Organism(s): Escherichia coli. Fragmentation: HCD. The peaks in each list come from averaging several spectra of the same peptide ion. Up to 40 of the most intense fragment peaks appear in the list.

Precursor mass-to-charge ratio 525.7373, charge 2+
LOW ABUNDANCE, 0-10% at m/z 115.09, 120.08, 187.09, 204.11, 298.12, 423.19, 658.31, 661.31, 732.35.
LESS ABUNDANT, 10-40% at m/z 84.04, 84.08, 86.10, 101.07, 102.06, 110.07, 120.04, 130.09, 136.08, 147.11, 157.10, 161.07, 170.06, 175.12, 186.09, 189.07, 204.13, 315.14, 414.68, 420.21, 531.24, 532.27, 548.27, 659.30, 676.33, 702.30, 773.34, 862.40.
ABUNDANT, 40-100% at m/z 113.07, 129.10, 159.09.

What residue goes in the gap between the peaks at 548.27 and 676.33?
For a gap of 128.06, the match is glutamine (Q), with residue mass 128.06.

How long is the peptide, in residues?
9 residues long.

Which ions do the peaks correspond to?
84.04  immonium E-H2O
84.08  immonium K-NH3
101.07  immonium Q
102.06  immonium E
129.10  y_1-H2O
130.09  y_1-NH3
147.11  y_1
159.09  immonium W
161.07  a_2
189.07  b_2
204.13  y_2
315.14  WQ internal
420.21  y_4
423.19  y_7-NH3++
531.24  y_5-NH3
548.27  y_5
658.31  y_6-H2O
659.30  y_6-NH3
676.33  y_6
862.40  y_7

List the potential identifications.
GMWQQSEGK (prob. 99%)

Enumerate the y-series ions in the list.
y1, y2, y4, y5, y6 and y7.